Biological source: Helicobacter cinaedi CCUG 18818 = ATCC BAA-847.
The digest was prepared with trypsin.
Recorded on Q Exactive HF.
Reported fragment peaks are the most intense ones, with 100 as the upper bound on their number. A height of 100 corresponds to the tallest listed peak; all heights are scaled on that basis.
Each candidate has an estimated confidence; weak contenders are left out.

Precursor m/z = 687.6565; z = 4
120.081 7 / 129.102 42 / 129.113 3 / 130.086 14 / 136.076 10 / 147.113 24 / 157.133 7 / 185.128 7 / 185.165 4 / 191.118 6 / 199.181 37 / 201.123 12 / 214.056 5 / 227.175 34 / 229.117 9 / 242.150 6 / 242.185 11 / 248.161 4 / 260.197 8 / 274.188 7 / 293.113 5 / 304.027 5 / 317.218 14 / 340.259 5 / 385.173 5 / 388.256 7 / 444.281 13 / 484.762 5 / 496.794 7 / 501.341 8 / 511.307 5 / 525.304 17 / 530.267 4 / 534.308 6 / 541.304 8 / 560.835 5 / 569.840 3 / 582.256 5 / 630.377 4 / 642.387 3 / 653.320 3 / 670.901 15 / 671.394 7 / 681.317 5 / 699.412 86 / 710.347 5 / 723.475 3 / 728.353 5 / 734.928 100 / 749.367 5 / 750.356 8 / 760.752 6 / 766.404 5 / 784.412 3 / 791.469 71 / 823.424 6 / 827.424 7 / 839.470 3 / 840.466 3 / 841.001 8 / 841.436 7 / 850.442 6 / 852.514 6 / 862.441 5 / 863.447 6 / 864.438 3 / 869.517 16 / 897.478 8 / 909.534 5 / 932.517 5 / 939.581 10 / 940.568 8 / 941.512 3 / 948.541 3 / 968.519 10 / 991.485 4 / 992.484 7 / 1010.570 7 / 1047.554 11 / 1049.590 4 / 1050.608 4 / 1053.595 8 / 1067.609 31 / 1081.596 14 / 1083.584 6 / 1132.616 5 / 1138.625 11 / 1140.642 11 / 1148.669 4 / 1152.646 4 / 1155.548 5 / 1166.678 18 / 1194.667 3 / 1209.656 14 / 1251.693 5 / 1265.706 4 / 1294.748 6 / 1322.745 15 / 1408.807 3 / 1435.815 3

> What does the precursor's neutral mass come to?
Multiplying (m/z − 1.00728) by 4 gives a neutral mass of 2746.597 Da.

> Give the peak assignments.
734.928 = y15++, 699.412 = y14++, 791.469 = y16++, 129.102 = y1-H2O, 199.181 = a2, 227.175 = b2, 1067.609 = b11, 147.113 = y1, 1166.678 = b12, 525.304 = b11-H2O++, 869.517 = y18++, 670.901 = y13++, 130.086 = y1-NH3, 317.218 = y3, 242.185 = y2-H2O, 1140.642 = y24++, 939.581 = y9, 501.341 = y5, 260.197 = y2, 841.001 = y17++, 388.256 = y4, 496.794 = b10-H2O++, 185.128 = int(IA), 1010.570 = b10, 157.133 = int(IA-CO), 760.752 = y24+++, 242.150 = int(IAG), 534.308 = b11++, 1083.584 = y23-NH3++, 852.514 = b8, 340.259 = b3, 909.534 = b9, 385.173 = int(PASE), 1148.669 = b12-H2O, 630.377 = y6, 1049.590 = b11-H2O, 1050.608 = b22-H2O++, 948.541 = y20++, 642.387 = y12++, 723.475 = b7, 129.113 = R immonium

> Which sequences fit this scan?
ILLKPASEGTGVIAGGSTRPVIELAGIK (confidence 0.99)